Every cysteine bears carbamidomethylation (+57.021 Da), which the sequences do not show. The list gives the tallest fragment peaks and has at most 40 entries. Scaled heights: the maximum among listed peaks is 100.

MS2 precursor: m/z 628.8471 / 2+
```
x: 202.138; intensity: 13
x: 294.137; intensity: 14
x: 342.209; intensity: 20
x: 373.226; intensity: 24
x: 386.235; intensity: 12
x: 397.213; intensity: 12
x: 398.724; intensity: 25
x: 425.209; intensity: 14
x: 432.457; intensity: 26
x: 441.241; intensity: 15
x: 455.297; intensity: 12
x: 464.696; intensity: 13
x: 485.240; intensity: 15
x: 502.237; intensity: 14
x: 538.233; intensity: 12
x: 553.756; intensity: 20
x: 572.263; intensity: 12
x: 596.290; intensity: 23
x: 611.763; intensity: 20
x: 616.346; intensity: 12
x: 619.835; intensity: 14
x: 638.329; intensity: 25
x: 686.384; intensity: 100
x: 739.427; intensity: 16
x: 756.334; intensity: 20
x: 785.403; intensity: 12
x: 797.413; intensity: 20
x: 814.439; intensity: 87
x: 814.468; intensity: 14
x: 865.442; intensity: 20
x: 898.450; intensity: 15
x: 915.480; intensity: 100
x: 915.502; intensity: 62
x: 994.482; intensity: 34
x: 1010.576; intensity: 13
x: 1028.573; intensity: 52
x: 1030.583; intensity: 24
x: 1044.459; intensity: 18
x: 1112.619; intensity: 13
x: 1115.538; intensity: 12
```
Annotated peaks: 373.226 y3+ | 686.384 y6+ | 814.439 y7+ | 915.480 y8+ | 1028.573 y9+ | 342.209 b3+ | 485.240 y4-NH3+ | 797.413 y7-NH3+ | 398.724 y7-H2O++ | 898.450 y8-NH3+ | 1010.576 y9-H2O+ | 619.835 p-H2O++
Leading candidate: EVLTQALEPTR
How sure: 99%
PTMs: none; Molecular formula: C54H93N15O19; Share of listed intensity explained: 49%; Bond coverage: 5 of 10; Precursor neutral mass: 1255.680 Da

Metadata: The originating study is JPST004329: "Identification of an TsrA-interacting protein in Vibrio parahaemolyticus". The study asks how the small protein TsrA represses the type III secretion system 2 regulator VtrB in Vibrio parahaemolyticus. His-tagged TsrA on Ni-NTA beads was incubated with bacterial lysate, and a co-purifying band of about 17 kDa was cut from an SDS-PAGE gel and identified by LC-MS/MS. Sample details: organism: Vibrio parahaemolyticus; strain: RIMD2210633. Digestion enzyme: trypsin.